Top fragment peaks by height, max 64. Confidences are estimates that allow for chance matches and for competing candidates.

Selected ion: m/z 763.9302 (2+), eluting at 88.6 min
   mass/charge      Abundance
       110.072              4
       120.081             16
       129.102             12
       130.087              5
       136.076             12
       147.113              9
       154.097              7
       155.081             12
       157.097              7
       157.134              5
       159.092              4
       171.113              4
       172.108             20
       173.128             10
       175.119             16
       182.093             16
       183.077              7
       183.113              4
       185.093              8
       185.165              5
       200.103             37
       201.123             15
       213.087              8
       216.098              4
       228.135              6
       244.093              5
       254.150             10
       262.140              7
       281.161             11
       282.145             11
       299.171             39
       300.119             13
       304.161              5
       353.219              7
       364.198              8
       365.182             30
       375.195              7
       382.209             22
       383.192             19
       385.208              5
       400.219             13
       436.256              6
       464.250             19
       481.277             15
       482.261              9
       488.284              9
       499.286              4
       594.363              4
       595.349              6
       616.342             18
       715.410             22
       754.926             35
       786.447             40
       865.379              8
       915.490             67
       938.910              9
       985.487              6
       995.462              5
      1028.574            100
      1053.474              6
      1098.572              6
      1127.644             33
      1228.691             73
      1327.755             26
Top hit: QAVTVLEAVQLAER (99%)
Modified residues: none
Formula: C66H115N19O22
Monoisotopic mass: 1525.8464 Da
Intensity explained: 73%
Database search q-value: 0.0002
From protein: Small ribosomal subunit protein uS4 (rpsD, A0ABX6EM58)
Stretches of unproven order: Q1-A2
Ion assignments:
171.113 → internal AV
172.108 → a2
173.128 → internal VT-CO
175.119 → y1
182.093 → b2-H2O
183.077 → b2-NH3
183.113 → internal VT-H2O
200.103 → b2
201.123 → internal VT
228.135 → internal VQ
281.161 → b3-H2O
282.145 → b3-NH3
299.171 → b3
304.161 → y2
375.195 → y3
382.209 → b4-H2O
383.192 → b4-NH3
400.219 → b4
481.277 → b5-H2O
482.261 → b5-NH3
488.284 → y4
499.286 → b5
594.363 → b6-H2O
595.349 → b6-NH3
616.342 → y5
715.410 → y6
754.926 → p-H2O^2
786.447 → y7
915.490 → y8
1028.574 → y9
1127.644 → y10
1228.691 → y11
1327.755 → y12

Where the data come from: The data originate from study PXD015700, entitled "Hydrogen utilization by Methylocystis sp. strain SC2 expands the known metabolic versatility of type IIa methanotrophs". Sampled organism(s): Methylocystis hydrogenophila. Sample details: strain: SC2; material: cells. The protease used was trypsin. Instrument = Q Exactive.